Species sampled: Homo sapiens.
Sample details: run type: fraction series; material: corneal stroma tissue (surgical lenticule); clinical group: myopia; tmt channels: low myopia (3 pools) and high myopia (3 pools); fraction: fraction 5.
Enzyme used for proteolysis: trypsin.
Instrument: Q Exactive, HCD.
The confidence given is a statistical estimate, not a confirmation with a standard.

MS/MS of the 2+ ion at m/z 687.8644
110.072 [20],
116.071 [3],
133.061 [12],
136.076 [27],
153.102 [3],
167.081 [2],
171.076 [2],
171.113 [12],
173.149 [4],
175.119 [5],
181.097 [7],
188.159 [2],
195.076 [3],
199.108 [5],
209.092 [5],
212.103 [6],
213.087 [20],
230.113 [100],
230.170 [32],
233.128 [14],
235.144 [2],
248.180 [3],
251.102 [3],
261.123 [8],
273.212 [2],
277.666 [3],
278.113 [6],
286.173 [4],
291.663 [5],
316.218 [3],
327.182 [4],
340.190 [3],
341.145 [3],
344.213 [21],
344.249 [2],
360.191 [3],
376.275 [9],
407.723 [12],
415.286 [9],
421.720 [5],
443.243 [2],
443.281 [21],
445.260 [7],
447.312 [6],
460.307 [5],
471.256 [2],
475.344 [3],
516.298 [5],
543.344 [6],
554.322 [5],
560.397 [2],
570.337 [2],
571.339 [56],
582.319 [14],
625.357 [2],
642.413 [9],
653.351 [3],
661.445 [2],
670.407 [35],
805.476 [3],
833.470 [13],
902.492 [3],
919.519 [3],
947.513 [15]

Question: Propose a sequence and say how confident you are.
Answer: (+229.16)-NVQVYNPTPN 99%

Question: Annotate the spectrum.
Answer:
  133.061 y1
  230.113 y2
  344.213 b1
  443.281 b2
  571.339 b3
  670.407 b4
  833.470 b5
  947.513 b6
  212.103 y2-H2O
  213.087 y2-NH3
  316.218 a1
  415.286 a2
  543.344 a3
  642.413 a4
  805.476 a5
  919.519 a6
  171.113 PT-CO internal
  181.097 PT-H2O internal
  199.108 PT internal
  278.113 YN internal
  136.076 immonium Y
  230.170 cleaved tag

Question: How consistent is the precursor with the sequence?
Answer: 0.0 ppm, based on a calculated m/z of 687.8644.

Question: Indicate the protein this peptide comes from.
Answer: Collagen alpha-1(XII) chain (COL12A1, Q99715), residues 1939 to 1948.

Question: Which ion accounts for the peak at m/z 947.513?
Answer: You are looking at b6 at m/z 947.513, which corresponds to the first 6 residues (NVQVYN), charge 1+.

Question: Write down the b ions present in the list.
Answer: b1, b2, b3, b4, b5 and b6.